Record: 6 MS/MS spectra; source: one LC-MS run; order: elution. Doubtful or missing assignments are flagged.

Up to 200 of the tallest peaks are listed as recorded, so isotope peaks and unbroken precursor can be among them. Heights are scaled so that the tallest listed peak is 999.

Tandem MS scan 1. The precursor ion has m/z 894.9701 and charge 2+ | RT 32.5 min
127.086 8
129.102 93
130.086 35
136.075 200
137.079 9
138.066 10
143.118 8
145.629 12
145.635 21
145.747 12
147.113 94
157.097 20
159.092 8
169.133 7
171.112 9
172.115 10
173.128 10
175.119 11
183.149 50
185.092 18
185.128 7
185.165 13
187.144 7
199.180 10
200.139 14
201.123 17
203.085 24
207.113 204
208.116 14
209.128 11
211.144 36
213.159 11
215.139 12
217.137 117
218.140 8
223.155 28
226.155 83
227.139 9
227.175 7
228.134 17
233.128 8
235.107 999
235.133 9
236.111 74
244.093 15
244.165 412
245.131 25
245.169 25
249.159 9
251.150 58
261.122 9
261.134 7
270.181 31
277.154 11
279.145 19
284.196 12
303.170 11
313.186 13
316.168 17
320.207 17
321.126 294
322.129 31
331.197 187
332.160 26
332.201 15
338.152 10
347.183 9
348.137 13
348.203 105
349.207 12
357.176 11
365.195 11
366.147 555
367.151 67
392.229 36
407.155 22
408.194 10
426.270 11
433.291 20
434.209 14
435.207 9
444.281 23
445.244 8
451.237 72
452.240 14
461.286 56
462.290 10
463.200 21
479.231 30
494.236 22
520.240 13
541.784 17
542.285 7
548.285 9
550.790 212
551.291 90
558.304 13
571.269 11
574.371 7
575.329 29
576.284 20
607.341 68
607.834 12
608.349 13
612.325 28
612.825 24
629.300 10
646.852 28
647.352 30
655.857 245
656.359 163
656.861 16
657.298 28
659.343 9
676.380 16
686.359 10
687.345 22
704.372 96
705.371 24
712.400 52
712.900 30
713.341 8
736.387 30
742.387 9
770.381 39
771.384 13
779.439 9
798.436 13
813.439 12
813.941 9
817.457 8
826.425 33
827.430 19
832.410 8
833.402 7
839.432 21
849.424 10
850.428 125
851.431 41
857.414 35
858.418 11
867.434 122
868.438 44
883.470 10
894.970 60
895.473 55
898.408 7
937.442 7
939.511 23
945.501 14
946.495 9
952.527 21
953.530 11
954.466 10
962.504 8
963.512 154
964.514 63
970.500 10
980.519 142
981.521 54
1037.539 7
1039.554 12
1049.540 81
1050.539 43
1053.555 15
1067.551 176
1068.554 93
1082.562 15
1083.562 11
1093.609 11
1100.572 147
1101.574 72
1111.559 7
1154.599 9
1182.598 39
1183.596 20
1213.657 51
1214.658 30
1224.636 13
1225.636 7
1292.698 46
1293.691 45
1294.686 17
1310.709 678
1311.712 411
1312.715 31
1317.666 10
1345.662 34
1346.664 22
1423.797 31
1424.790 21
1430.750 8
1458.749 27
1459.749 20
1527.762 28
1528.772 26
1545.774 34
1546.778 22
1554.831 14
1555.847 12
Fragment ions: 147.113 y_1 +K | 244.165 y_2 +P | 331.197 y_3 +S | 444.281 y_4 +L | 607.341 y_5 +Y | 736.387 y_6 +E | 850.428 y_7 +N | 963.512 y_8 +L | 1100.572 y_9 +H | 550.790 y_9^2 | 1213.657 y_10 +L | 1310.709 y_11 +P | 655.857 y_11^2 | 1423.797 y_12 +L | 712.400 y_12^2 | 1554.831 y_13 +M | 813.439 y_14^2 +A | 235.107 b_2 +YA | 366.147 b_3 +M | 479.231 b_4 +L | 576.284 b_5 +P | 826.425 b_7 +LH | 939.511 b_8 +L | 1053.555 b_9 +N | 1182.598 b_10 +E | 1345.662 b_11 +Y | 1458.749 b_12 +L | 1545.774 b_13 +S | 129.102 y_1-H2O | 130.086 y_1-NH3 | 226.155 y_2-H2O | 227.139 y_2-NH3 | 313.186 y_3-H2O | 426.270 y_4-H2O | 833.402 y_7-NH3 | 945.501 y_8-H2O | 1082.562 y_9-H2O | 541.784 y_9-H2O^2 | 1292.698 y_11-H2O | 646.852 y_11-H2O^2 | 348.137 b_3-H2O | 1527.762 b_13-H2O | 207.113 a_2 | 338.152 a_3 | 451.237 a_4 | 548.285 a_5 | 798.436 a_7 | 1154.599 a_10 | 1317.666 a_11 | 1430.750 a_12 | 894.970 precursor^2 | 157.097 SP-CO internal | 173.128 LS-CO internal | 183.149 LP-CO internal | 185.092 SP internal | 200.139 LN-CO internal | 201.123 LS internal | 203.085 AM internal | 211.144 LP internal | 217.137 ML-CO internal | 223.155 LH-CO internal | 228.134 LN internal | 244.093 NE internal | 245.131 ML internal | 249.159 YL-CO internal | 251.150 LH internal | 277.154 YL internal | 316.168 AML internal | 348.203 PLH internal | 357.176 LNE internal | 365.195 HLN internal | 407.155 NEY internal | 461.286 LPLH internal | 494.236 HLNE internal | 520.240 LNEY internal | 575.329 PLHLN internal | 704.372 PLHLNE internal | 136.075 immonium Y | 137.079 immonium Y isotope | 208.116 a_2 isotope | 218.140 ML-CO internal isotope | 236.111 b_2 isotope | 245.169 y_2 isotope | 332.201 y_3 isotope | 349.207 PLH internal isotope | 367.151 b_3 isotope | 452.240 a_4 isotope | 462.290 LPLH internal isotope | 542.285 y_9-H2O^2 isotope | 551.291 y_9^2 isotope | 608.349 y_5 isotope | 647.352 y_11-H2O^2 isotope | 656.359 y_11^2 isotope | 656.861 y_11^2 2nd isotope | 705.371 PLHLNE internal isotope | 712.900 y_12^2 isotope | 813.941 y_14^2 isotope | 827.430 b_7 isotope | 851.431 y_7 isotope | 895.473 precursor^2 isotope | 964.514 y_8 isotope | 1083.562 y_9-H2O isotope | 1101.574 y_9 isotope | 1183.596 b_10 isotope | 1214.658 y_10 isotope | 1293.691 y_11-H2O isotope | 1294.686 y_11-H2O 2nd isotope | 1311.712 y_11 isotope | 1312.715 y_11 2nd isotope | 1346.664 b_11 isotope | 1424.790 y_12 isotope | 1459.749 b_12 isotope | 1528.772 b_13-H2O isotope | 1546.778 b_13 isotope | 1555.847 y_13 isotope
Best hit: YAMLPLHLNEYLSPK - fair, 75%; or something unlisted - speculative, 25%

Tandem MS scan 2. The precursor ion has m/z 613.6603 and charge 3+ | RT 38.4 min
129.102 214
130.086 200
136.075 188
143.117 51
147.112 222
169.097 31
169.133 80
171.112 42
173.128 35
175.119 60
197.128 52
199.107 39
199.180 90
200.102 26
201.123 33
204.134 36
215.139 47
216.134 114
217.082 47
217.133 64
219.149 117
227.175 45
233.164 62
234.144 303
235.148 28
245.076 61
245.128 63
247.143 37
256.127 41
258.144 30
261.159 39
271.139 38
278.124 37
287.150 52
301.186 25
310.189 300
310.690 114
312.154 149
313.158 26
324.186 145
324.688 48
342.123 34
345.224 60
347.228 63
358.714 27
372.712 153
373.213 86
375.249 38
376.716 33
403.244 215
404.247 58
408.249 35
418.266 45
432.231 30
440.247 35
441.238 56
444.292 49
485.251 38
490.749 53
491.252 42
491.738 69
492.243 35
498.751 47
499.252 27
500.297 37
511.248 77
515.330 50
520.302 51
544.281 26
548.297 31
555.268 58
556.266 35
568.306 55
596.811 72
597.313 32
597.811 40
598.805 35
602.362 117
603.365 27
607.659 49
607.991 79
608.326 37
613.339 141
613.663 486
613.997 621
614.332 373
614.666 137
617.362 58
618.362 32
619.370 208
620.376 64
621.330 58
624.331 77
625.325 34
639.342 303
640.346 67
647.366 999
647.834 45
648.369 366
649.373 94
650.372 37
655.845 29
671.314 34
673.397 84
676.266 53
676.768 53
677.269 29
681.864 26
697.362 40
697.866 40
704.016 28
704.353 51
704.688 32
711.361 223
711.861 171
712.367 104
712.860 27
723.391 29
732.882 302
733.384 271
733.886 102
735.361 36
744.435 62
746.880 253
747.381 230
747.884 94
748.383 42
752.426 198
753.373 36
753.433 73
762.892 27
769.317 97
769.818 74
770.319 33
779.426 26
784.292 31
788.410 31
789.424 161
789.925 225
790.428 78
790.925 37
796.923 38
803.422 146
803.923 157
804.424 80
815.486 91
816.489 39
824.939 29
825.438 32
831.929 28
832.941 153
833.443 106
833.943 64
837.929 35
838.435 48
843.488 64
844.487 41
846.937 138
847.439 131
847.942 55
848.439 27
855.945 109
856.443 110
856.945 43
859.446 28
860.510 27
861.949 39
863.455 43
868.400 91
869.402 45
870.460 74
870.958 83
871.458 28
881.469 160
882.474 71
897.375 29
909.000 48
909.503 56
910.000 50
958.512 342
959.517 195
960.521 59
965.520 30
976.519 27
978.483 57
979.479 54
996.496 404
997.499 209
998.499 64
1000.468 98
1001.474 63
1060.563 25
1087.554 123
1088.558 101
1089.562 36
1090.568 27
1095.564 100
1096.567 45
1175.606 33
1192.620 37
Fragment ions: no ion series assigned
Best hit: no reliable match

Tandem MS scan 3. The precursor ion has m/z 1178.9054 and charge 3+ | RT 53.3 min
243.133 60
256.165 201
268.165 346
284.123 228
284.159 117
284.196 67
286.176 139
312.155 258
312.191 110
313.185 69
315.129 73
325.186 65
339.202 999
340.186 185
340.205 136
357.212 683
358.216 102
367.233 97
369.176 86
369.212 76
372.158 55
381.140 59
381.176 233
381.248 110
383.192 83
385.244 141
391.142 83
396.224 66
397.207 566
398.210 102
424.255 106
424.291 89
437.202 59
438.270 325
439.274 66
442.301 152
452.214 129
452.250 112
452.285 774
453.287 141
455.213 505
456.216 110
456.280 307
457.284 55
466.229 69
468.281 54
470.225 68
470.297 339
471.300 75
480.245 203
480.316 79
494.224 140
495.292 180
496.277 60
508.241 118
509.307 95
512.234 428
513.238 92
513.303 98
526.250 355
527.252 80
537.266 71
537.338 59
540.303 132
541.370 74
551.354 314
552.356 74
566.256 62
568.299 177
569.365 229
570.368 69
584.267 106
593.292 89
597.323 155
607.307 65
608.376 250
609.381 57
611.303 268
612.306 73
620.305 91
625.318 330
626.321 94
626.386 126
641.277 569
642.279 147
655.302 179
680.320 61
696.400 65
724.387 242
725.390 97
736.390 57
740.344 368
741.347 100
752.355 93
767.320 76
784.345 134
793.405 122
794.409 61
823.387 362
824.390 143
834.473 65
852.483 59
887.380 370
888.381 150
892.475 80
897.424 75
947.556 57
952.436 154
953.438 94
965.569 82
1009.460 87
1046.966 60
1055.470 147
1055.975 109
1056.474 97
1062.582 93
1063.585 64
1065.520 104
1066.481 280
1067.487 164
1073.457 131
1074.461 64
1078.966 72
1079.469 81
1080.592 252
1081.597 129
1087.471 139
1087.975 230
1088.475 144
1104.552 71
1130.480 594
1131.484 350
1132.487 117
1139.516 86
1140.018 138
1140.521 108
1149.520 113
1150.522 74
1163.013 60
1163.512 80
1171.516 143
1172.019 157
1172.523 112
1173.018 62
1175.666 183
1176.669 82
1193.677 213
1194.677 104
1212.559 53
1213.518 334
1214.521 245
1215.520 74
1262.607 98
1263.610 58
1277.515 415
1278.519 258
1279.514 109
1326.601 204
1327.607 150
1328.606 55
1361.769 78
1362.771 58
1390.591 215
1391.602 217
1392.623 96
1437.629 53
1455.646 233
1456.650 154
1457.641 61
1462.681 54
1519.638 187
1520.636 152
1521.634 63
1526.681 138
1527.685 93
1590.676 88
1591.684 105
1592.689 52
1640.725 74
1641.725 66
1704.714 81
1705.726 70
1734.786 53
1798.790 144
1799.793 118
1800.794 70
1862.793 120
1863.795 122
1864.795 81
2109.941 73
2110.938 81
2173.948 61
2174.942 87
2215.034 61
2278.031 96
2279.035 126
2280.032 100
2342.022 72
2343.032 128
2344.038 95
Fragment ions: 397.207 y_3 +YSK | 526.250 y_4 +E | 641.277 y_5 +D | 740.344 y_6 +V | 887.380 y_7 +M[+15.9949] | 1073.457 y_8 +W | 256.165 b_3 +AIA | 357.212 b_4 +T | 470.297 b_5 +I | 569.365 b_6 +V | 626.386 b_7 +G | 852.483 b_9 +PE | 965.569 b_10 +L | 1080.592 b_11 +D | 1193.677 b_12 +I | 1361.769 b_14 +PA | 508.241 y_4-H2O | 823.387 y_7-CH4SO | 1009.460 y_8-CH4SO | 339.202 b_4-H2O | 452.285 b_5-H2O | 551.354 b_6-H2O | 608.376 b_7-H2O | 834.473 b_9-H2O | 947.556 b_10-H2O | 1062.582 b_11-H2O | 1175.666 b_12-H2O | 442.301 a_5 | 541.370 a_6 | 268.165 IAT-H2O internal | 284.123 GPE internal | 286.176 IAT internal | 312.155 PDV internal | 340.186 PEL internal | 367.233 IVGP internal | 369.176 PDVG internal | 381.176 PAPD internal | 383.192 VGPE internal | 385.244 ATIV internal | 455.213 PELD internal | 470.225 PDVGT internal | 480.245 PAPDV internal | 537.266 PAPDVG internal | 568.299 PELDI internal | 340.205 b_4-H2O isotope | 358.216 b_4 isotope | 398.210 y_3 isotope | 453.287 b_5-H2O isotope | 456.216 PELD internal isotope | 471.300 b_5 isotope | 527.252 y_4 isotope | 552.356 b_6-H2O isotope | 570.368 b_6 isotope | 609.381 b_7-H2O isotope | 642.279 y_5 isotope | 741.347 y_6 isotope | 824.390 y_7-CH4SO isotope | 888.381 y_7 isotope | 1063.585 b_11-H2O isotope | 1074.461 y_8 isotope | 1081.597 b_11 isotope | 1176.669 b_12-H2O isotope | 1194.677 b_12 isotope | 1362.771 b_14 isotope
Best hit: AIATIVGPELDIPAPDVGTN[+0.9840]AEIMAWM[+15.9949]VDEYSK with an M+1 precursor - fair, 75%; or AIATIVGPELDIPAPDVGTNAEIMAWM[+15.9949]VDEYSK with an M+2 precursor - speculative, 10%

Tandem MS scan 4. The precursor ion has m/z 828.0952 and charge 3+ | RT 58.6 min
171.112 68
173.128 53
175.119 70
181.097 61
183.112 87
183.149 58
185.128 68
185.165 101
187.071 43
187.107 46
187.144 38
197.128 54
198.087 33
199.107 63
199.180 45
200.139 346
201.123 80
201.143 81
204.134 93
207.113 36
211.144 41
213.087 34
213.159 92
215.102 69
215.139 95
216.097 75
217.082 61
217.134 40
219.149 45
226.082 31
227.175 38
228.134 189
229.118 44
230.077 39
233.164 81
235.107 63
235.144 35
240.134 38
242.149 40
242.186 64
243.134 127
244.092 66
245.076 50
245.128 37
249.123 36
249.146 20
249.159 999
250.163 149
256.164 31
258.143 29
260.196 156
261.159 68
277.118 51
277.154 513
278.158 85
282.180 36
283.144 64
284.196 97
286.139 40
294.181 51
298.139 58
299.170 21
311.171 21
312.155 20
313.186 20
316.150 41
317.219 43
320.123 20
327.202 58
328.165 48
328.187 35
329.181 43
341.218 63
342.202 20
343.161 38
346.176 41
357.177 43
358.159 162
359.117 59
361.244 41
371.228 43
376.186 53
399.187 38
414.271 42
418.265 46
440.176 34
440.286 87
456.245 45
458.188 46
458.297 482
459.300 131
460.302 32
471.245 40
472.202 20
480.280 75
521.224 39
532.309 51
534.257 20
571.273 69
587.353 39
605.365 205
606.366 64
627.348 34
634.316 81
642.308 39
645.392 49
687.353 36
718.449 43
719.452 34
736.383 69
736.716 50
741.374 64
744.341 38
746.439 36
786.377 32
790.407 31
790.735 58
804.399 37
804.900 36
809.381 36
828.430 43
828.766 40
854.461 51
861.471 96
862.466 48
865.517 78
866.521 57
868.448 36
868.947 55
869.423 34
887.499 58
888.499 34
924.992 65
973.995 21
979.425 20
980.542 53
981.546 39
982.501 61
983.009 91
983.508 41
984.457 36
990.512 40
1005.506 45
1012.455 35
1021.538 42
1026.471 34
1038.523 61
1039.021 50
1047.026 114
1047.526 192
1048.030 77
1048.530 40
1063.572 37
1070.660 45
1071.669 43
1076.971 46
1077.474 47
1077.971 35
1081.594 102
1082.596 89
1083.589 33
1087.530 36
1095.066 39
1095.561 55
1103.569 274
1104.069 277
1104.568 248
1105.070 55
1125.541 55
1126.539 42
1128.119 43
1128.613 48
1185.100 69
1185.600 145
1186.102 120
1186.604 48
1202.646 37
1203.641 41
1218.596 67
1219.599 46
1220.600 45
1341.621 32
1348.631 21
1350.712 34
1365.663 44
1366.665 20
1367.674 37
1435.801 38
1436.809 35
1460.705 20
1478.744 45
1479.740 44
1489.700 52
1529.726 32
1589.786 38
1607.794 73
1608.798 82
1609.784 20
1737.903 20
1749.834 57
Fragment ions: no ion series assigned
Best hit: no peptide assigned

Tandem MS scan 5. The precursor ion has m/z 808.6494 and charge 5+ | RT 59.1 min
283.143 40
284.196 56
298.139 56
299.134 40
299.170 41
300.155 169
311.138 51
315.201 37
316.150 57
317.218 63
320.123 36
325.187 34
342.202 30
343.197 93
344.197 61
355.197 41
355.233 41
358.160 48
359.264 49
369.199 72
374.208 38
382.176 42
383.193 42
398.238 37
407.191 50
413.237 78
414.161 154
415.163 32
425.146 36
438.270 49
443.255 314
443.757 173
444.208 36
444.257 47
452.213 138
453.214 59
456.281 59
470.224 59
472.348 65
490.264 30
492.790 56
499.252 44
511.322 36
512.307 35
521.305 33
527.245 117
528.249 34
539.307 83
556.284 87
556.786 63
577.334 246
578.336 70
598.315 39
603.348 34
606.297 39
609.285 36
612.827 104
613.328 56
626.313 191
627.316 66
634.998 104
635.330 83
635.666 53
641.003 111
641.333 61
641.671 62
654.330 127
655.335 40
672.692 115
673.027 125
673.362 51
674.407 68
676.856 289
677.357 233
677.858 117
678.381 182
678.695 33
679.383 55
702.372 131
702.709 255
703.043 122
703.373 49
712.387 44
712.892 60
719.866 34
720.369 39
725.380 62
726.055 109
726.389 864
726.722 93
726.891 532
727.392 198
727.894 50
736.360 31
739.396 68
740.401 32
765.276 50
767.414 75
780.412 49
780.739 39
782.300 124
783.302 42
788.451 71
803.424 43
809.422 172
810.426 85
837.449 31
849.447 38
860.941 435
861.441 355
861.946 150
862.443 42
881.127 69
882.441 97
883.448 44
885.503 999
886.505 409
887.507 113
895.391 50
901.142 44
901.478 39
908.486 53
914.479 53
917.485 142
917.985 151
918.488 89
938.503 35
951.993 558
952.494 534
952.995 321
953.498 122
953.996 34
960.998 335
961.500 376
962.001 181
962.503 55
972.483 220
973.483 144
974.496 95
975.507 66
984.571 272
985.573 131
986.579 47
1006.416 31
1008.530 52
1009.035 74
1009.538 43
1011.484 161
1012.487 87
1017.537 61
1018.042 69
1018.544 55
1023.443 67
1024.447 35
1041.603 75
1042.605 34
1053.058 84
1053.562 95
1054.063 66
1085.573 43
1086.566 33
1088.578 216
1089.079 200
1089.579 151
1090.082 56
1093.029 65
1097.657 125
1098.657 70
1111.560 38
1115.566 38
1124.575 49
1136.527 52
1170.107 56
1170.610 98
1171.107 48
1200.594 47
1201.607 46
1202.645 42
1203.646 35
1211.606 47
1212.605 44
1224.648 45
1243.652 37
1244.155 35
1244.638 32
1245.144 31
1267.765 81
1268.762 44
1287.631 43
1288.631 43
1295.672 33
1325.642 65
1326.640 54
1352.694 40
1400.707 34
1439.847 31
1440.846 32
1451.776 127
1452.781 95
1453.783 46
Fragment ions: 359.264 y_3 +VIK | 472.348 y_4 +I | 674.407 y_6 +SD | 788.451 y_7 +N | 885.503 y_8 +P | 443.255 y_8^2 | 984.571 y_9 +V | 492.790 y_9^2 | 1097.657 y_10 +I | 1267.765 y_12 +GL | 1439.847 y_14 +TA | 1111.560 b_9 | 556.284 b_9^2 | 1224.648 b_10 +I | 612.827 b_10^2 | 1352.694 b_11 +Q | 676.856 b_11^2 | 1451.776 b_12 +V | 726.389 b_12^2 | 803.424 b_14^2 +PG | 860.941 b_15^2 +D | 917.485 b_16^2 +I | 960.998 b_17^2 +S | 641.003 b_17^3 | 1017.537 b_18^2 +I | 678.695 b_18^3 | 1053.058 b_19^2 +A | 702.372 b_19^3 | 1088.578 b_20^2 +A | 726.055 b_20^3 | 1170.107 b_21^2 +Y | 780.412 b_21^3 | 1243.652 b_22^2 +F | 908.486 b_16-H2O^2 | 951.993 b_17-H2O^2 | 1008.530 b_18-H2O^2 | 1009.035 b_18-NH3^2 | 283.143 YF-CO internal | 284.196 GLI internal | 298.139 DIS-H2O internal | 299.134 PNS internal | 311.138 YF internal | 316.150 DIS internal | 325.187 QVP internal | 343.197 SIAA internal | 355.233 AGLI internal | 382.176 AYF internal | 383.193 PGDI internal | 414.161 PNSD internal | 438.270 IQVP internal | 453.214 AAYF internal | 470.224 PGDIS internal | 527.245 PNSDI internal | 626.313 PNSDIV internal | 415.163 PNSD internal isotope | 443.757 y_8^2 isotope | 444.257 y_8^2 2nd isotope | 528.249 PNSDI internal isotope | 556.786 b_9^2 isotope | 613.328 b_10^2 isotope | 627.316 PNSDIV internal isotope | 641.333 b_17^3 isotope | 641.671 b_17^3 2nd isotope | 677.357 b_11^2 isotope | 677.858 b_11^2 2nd isotope | 702.709 b_19^3 isotope | 703.043 b_19^3 2nd isotope | 703.373 b_19^3 3rd isotope | 726.891 b_12^2 isotope | 727.392 b_12^2 2nd isotope | 727.894 b_12^2 3rd isotope | 861.441 b_15^2 isotope | 861.946 b_15^2 2nd isotope | 862.443 b_15^2 3rd isotope | 886.505 y_8 isotope | 887.507 y_8 2nd isotope | 917.985 b_16^2 isotope | 918.488 b_16^2 2nd isotope | 952.494 b_17-H2O^2 isotope | 952.995 b_17-H2O^2 2nd isotope | 953.498 b_17-H2O^2 3rd isotope | 961.500 b_17^2 isotope | 962.001 b_17^2 2nd isotope | 962.503 b_17^2 3rd isotope | 985.573 y_9 isotope | 986.579 y_9 2nd isotope | 1009.538 b_18-NH3^2 isotope | 1018.042 b_18^2 isotope | 1018.544 b_18^2 2nd isotope | 1053.562 b_19^2 isotope | 1054.063 b_19^2 2nd isotope | 1089.079 b_20^2 isotope | 1089.579 b_20^2 2nd isotope | 1090.082 b_20^2 3rd isotope | 1098.657 y_10 isotope | 1170.610 b_21^2 isotope | 1171.107 b_21^2 2nd isotope | 1244.155 b_22^2 isotope | 1268.762 y_12 isotope | 1440.846 y_14 isotope | 1452.781 b_12 isotope | 1453.783 b_12 2nd isotope
Best hit: RVENLYAQHIQVPGDISIAAYFITAGLIVPNSDIVIK with an M+1 precursor - firm, 99%

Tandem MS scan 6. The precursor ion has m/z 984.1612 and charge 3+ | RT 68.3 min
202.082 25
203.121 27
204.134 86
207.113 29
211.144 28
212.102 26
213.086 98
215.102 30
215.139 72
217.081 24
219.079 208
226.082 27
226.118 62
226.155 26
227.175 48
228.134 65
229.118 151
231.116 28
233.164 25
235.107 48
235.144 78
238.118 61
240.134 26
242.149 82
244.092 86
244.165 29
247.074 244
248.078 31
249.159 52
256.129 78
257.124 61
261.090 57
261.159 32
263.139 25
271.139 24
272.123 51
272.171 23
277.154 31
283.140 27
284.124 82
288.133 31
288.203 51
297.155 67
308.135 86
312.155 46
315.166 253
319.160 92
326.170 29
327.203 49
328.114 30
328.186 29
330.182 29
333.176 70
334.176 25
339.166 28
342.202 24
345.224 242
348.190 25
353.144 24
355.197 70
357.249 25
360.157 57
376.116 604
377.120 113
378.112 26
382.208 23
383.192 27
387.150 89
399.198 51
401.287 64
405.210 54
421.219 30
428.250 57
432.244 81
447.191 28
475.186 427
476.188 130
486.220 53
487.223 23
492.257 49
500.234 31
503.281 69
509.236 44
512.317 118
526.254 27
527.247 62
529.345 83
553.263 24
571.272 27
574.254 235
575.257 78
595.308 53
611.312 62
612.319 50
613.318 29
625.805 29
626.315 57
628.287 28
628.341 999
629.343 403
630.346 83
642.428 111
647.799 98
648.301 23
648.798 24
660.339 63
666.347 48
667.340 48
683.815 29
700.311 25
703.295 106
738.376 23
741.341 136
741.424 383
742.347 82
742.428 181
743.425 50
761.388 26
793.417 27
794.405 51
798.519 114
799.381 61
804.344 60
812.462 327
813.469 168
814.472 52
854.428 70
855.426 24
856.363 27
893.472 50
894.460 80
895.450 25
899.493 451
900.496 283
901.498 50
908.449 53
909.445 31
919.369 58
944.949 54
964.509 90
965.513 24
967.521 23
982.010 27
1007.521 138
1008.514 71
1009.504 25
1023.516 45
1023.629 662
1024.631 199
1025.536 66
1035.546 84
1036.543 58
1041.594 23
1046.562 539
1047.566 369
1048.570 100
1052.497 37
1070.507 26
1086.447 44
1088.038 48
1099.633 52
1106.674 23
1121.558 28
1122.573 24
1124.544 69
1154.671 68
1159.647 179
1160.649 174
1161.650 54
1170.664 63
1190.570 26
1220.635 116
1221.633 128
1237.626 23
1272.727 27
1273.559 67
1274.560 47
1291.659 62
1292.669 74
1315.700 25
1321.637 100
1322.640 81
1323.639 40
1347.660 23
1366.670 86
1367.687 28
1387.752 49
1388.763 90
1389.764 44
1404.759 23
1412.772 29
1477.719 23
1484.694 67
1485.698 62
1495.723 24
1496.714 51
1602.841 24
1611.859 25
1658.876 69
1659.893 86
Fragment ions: 345.224 y_3 +VAR | 628.341 y_6 +PAD | 741.424 y_7 +L | 812.462 y_8 +A | 899.493 y_9 +S | 1046.562 y_10 +F | 1159.647 y_11 +L | 1272.727 y_12 +I | 1387.752 y_13 +D | 1658.876 y_16 +GDV | 247.074 b_2 +DM | 376.116 b_3 +E | 475.186 b_4 +V | 574.254 b_5 +V | 703.295 b_6 +E | 804.344 b_7 +T | 919.369 b_8 +D | 611.312 y_6-NH3 | 219.079 a_2 | 447.191 a_4 | 207.113 FS-CO internal | 211.144 LP internal | 215.102 DV internal | 217.081 TD internal | 227.175 IL internal | 228.134 AVG internal | 229.118 EV internal | 233.164 LF-CO internal | 235.107 FS internal | 261.090 ME internal | 261.159 LF internal | 272.123 P[+15.9949]SA internal | 284.124 PAD internal | 315.166 SAVG internal | 328.186 EVV internal | 330.182 LFS-H2O internal | 342.202 DIL internal | 348.190 LFS internal | 360.157 MEV internal | 383.192 PADV internal | 387.150 DP[+15.9949]SA internal | 248.078 b_2 isotope | 377.120 b_3 isotope | 476.188 b_4 isotope | 575.257 b_5 isotope | 612.319 y_6-NH3 isotope | 613.318 y_6-NH3 2nd isotope | 629.343 y_6 isotope | 630.346 y_6 2nd isotope | 742.428 y_7 isotope | 743.425 y_7 2nd isotope | 813.469 y_8 isotope | 814.472 y_8 2nd isotope | 900.496 y_9 isotope | 901.498 y_9 2nd isotope | 1047.566 y_10 isotope | 1048.570 y_10 2nd isotope | 1160.649 y_11 isotope | 1161.650 y_11 2nd isotope | 1388.763 y_13 isotope | 1389.764 y_13 2nd isotope | 1659.893 y_16 isotope
Best hit: DMEVVETDP[+15.9949]SAVGDVDILFSALPADVAR with an M+3 precursor - good, 90%

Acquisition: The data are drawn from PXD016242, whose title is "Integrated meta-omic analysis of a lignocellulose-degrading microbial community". Sample details: organism: SEM1b microbial consortium (Ruminiclostridium thermocellum, Coprothermobacter proteolyticus, Methanothermobacter thermautotrophicus and others); material: cells from culture; medium: spruce cellulose medium; time: 18 h. Proteins were digested with trypsin. MS2 spectra: HCD, acquired on Q Exactive.